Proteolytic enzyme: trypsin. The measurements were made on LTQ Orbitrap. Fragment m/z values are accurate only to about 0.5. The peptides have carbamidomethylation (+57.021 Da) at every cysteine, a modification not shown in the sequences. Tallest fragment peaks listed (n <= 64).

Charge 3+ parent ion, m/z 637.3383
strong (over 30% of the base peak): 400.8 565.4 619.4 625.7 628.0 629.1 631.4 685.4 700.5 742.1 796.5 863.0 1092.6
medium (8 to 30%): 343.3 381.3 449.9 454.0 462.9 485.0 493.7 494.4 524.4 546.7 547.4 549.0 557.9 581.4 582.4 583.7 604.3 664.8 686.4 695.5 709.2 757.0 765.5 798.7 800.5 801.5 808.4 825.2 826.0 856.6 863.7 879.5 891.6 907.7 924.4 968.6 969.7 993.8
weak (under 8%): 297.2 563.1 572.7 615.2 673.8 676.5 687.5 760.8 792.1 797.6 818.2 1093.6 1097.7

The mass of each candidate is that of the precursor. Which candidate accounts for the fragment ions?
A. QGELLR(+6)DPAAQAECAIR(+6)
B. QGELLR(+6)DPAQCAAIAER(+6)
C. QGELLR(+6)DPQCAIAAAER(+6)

Candidate B. Series b and y, matched ions: 14 for A, 21 for B and 12 for C.

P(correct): 0.99
Interpreted peaks:
| m/z | ion |
|---|---|
| 381.3 | y3 |
| 494.4 | y4 |
| 565.4 | y5 |
| 796.5 | y7 |
| 924.4 | y8 |
| 462.9 | y8²⁺ |
| 1092.6 | y10 |
| 546.7 | y10²⁺ |
| 604.3 | y11²⁺ |
| 685.4 | y12²⁺ |
| 742.1 | y13²⁺ |
| 798.7 | y14²⁺ |
| 863.0 | y15²⁺ |
| 891.6 | y16²⁺ |
| 493.7 | b9²⁺ |
| 557.9 | b10²⁺ |
| 709.2 | b13²⁺ |
| 765.5 | b14²⁺ |
| 619.4 | y6-NH3 |
| 454.0 | y8-H2O²⁺ |
| 676.5 | y12-H2O²⁺ |
| 297.2 | b3-H2O |
| 800.5 | b7-H2O |
| 968.6 | b9-H2O |
| 485.0 | b9-H2O²⁺ |
| 549.0 | b10-H2O²⁺ |
| 792.1 | b15-H2O²⁺ |
| 856.6 | b16-H2O²⁺ |
| 631.4 | p-H2O³⁺ |
| 797.6 | y7 M+1 |
| 1093.6 | y10 M+1 |